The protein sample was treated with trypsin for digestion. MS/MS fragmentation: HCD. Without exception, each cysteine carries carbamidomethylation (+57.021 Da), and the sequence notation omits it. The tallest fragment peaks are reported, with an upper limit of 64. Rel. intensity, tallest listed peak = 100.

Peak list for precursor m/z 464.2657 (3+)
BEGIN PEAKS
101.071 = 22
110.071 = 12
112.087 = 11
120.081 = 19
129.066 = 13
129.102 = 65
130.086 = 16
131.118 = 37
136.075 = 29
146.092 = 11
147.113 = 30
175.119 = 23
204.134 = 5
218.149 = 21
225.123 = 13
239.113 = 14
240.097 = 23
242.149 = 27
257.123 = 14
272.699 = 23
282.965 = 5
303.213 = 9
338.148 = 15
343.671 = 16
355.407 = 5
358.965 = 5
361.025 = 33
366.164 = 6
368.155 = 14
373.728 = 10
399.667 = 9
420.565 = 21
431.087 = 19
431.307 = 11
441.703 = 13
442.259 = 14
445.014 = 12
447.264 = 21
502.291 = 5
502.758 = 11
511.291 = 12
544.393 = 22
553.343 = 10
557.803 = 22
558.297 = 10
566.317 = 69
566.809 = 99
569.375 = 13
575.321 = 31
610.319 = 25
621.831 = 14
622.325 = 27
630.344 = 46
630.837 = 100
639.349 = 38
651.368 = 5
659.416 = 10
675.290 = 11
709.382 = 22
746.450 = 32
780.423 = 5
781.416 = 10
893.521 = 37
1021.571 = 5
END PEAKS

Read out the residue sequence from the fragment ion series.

A precursor at m/z 464.2657 with charge 3+ means a neutral mass of 1389.775 Da.

Starting from water plus a proton (19.018), the y series reads from the C-terminus:
y1 147.113: +128.095 = K
y2 303.213: +156.100 = R
y3 431.307: +128.094 = K
y4 544.393: +113.086 = L/I
y5 659.416: +115.023 = D
y6 746.450: +87.034 = S
y7 893.521: +147.071 = F
y8 1021.571: +128.050 = Q
Step from the last y ion to MH+: 369.21 = unidentified residues

Partial sequence: [369.21]QFSDLKRK. Each L may be isoleucine.

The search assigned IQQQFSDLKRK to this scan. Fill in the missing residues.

369.21 = IQQ (calculated 369.201)
Its calculated mass is 1389.773 Da, and the precursor gives 1389.775.

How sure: 99%
Interpreted peaks:
| m/z | ion |
|---|---|
| 101.07 | imm Q |
| 112.09 | imm R-NH3 |
| 120.08 | imm F |
| 129.10 | y1-H2O |
| 130.09 | y1-NH3 |
| 147.11 | y1 |
| 225.12 | b2-NH3 |
| 242.15 | b2 |
| 257.12 | internal-QQ |
| 272.70 | y4 2+ |
| 303.21 | y2 |
| 373.73 | y6 2+ |
| 431.31 | y3 |
| 447.26 | y7 2+ |
| 502.29 | y8-H2O 2+ |
| 511.29 | y8 2+ |
| 544.39 | y4 |
| 566.32 | y9-H2O 2+ |
| 566.81 | y9-NH3 2+ |
| 575.32 | y9 2+ |
| 630.34 | y10-H2O 2+ |
| 630.84 | y10-NH3 2+ |
| 639.35 | y10 2+ |
| 659.42 | y5 |
| 746.45 | y6 |
| 893.52 | y7 |
| 1021.57 | y8 |